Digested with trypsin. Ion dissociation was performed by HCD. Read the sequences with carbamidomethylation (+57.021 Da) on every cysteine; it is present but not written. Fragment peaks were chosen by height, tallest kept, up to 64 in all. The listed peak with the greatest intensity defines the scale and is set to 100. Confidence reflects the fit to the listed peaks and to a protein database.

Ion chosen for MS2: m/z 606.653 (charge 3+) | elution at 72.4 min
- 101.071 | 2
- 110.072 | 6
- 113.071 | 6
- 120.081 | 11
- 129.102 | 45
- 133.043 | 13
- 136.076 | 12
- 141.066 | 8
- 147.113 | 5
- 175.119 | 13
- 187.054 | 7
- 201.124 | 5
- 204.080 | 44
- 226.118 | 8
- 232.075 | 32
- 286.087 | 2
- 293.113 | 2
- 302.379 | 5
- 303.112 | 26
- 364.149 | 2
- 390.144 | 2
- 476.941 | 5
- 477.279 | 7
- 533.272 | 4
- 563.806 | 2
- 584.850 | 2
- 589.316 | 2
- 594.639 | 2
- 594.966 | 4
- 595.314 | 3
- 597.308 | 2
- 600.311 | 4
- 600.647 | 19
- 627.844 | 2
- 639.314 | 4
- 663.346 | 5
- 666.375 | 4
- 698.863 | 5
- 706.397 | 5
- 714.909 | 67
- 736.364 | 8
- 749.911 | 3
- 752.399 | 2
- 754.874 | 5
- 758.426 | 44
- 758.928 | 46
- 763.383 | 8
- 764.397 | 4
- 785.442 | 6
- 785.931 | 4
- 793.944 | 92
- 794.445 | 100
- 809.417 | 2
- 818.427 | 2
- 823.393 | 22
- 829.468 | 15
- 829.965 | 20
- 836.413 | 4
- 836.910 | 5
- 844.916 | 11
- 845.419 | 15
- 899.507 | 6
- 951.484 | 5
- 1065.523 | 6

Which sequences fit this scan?
CAASPYLRPLTLHYR [99%]

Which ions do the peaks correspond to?
m/z 110.072: imm(H)
m/z 133.043: a(1)
m/z 136.076: imm(Y)
m/z 175.119: y(1)
m/z 204.080: a(2)
m/z 232.075: b(2)
m/z 303.112: b(3)
m/z 390.144: b(4)
m/z 584.850: y(9) 2+
m/z 600.647: precursor-H2O 3+
m/z 706.397: y(11)-NH3 2+
m/z 714.909: y(11) 2+
m/z 749.911: y(12)-NH3 2+
m/z 758.426: y(12) 2+
m/z 758.928: y(12) 2+ iso1
m/z 793.944: y(13) 2+
m/z 794.445: y(13) 2+ iso1
m/z 829.468: y(14) 2+
m/z 829.965: y(14) 2+ iso1
m/z 899.507: y(7)

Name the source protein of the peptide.
Uridine diphosphate glucose pyrophosphatase NUDT14 (NUDT14, O95848), residues 12 to 26.

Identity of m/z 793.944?
That's y(13) 2+ at m/z 793.944, in other words the last 13 residues (ASPYLRPLTLHYR), charge 2+.

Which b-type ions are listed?
b2, b3 and b4.